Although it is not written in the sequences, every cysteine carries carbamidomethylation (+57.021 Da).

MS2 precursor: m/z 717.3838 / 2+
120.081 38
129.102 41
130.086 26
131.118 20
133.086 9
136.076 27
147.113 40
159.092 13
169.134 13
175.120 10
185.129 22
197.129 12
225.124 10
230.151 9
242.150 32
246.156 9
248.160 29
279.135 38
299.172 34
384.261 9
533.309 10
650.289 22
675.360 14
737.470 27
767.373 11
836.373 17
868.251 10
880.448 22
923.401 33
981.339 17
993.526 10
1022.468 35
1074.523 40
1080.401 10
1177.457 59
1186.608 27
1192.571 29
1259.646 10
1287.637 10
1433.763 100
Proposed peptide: [-17.0265]-QFLFRPWDITK
Match probability: 90%
PTMs: cyclisation to pyroglutamate on the N-terminus | Monoisotopic mass: 1432.7503 Da | Error: +1.9 ppm | Share of listed intensity explained: 36% | Bonds covered: 3 of 10 | Source protein: Ubiquitin-like modifier-activating enzyme 1 Y (Uba1y, P31254) | Taxon: Mus musculus | Residues whose order the peaks leave open: Q1-R5, P6-I9
Peak annotations:
147.113,y1
248.160,y2
675.360,b5
1186.608,b9
1287.637,b10
129.102,y1-H2O
130.086,y1-NH3
230.151,y2-H2O
1433.763,prec
120.081,imm. F
159.092,imm. W

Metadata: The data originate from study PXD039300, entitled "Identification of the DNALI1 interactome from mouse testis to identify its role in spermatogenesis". The sample was taken from Mus musculus. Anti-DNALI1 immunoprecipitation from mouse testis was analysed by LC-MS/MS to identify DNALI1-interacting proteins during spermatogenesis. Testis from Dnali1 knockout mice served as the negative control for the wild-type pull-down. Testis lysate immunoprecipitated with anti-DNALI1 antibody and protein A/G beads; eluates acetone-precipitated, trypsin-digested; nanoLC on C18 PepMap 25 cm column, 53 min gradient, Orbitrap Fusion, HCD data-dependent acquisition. Conditions of this sample: material: testis; genotype: wild type; treatment: anti-DNALI1 immunoprecipitation; extract: anti-DNALI1 immunoprecipitate; method: Orbitrap Fusion HCD DDA. Protease used: trypsin. Fragments with a clear isotope pattern were recalculated as singly charged ions.